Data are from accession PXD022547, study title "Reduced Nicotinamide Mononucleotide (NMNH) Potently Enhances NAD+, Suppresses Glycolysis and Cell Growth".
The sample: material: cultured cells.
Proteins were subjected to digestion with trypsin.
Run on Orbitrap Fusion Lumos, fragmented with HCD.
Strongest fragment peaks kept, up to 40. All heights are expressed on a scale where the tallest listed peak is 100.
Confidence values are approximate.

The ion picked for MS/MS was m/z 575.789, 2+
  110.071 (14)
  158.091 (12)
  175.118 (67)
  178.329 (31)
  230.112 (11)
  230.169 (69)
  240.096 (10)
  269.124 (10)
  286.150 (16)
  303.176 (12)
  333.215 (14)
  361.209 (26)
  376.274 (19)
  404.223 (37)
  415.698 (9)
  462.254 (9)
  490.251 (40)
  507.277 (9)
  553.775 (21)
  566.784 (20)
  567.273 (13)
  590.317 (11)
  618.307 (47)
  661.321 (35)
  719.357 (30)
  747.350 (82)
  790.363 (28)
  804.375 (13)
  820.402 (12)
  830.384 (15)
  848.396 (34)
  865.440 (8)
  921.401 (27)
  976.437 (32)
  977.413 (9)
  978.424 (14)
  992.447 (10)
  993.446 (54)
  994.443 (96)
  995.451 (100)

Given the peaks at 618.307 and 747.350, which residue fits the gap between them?
The observed gap, 129.043, agrees with the residue mass of glutamate (E), 129.043.

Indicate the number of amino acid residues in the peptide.
It has 7 residues.

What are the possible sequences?
[TMT6plex]-MEQETQR - 99%

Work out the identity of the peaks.
158.091 is y1-NH3, 175.118 is y1, 230.112 is int. TQ, 230.169 is tag ion, 286.150 is y2-NH3, 303.176 is y2, 333.215 is a1, 361.209 is b1, 404.223 is y3, 462.254 is a2, 490.251 is b2, 566.784 is prec-H2O^2, 567.273 is prec-NH3^2, 590.317 is a3, 618.307 is b3, 661.321 is y5, 719.357 is a4, 747.350 is b4, 790.363 is y6, 820.402 is a5, 830.384 is b5-H2O, 848.396 is b5

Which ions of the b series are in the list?
b1, b2, b3, b4 and b5.

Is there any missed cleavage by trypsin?
None present.